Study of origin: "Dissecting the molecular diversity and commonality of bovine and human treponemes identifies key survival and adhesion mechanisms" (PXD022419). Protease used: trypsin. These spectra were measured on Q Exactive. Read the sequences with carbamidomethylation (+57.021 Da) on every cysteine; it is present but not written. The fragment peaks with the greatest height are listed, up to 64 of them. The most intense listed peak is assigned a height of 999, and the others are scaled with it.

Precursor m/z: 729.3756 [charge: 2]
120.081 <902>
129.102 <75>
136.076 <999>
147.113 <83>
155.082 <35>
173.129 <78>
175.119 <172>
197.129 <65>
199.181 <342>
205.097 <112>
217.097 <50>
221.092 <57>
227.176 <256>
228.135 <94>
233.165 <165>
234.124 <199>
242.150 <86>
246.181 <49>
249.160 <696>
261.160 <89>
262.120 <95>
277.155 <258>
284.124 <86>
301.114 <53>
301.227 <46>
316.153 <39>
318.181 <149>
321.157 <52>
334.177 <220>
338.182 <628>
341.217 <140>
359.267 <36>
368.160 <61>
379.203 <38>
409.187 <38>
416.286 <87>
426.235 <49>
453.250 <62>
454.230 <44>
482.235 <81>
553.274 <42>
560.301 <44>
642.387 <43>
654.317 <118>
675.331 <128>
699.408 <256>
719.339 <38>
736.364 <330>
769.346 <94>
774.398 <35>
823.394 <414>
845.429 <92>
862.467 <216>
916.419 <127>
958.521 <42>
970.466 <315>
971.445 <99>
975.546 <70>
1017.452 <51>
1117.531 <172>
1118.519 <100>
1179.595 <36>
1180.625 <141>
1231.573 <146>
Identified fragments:
y1	175.119
y2	338.182
y6	736.364
y7	823.394
y8	970.466
y9	1117.531
y10	1231.573
b2	227.176
b3	341.217
y2-17	321.157
y6-17	719.339
a2	199.181
int(PV)	197.129
int(LN)	228.135
int(NF-28)	234.124
int(NF)	262.120
int(NFF)	409.187
immonium F	120.081
immonium Y	136.076
Best hit: LLNFFSPVSDYR
Probability correct: 0.99
Not ruled out: -
PTMs: none; Precursor error: +1.1 ppm; Intensity explained: 54%; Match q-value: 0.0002; Protein: DUF5723 domain-containing protein (TPE_1097, S5ZZC8); Order not fixed by the main ion series: P7-D10
Probable second peptide in the scan: LYGFLYGPEGLVK/2 at m/z 728.40, with y1 147.113, y2 246.181, b2 277.155, b3 334.177, y3 359.267, y4 416.286, y6 642.387, y7 699.408, y8 862.467, y9 975.546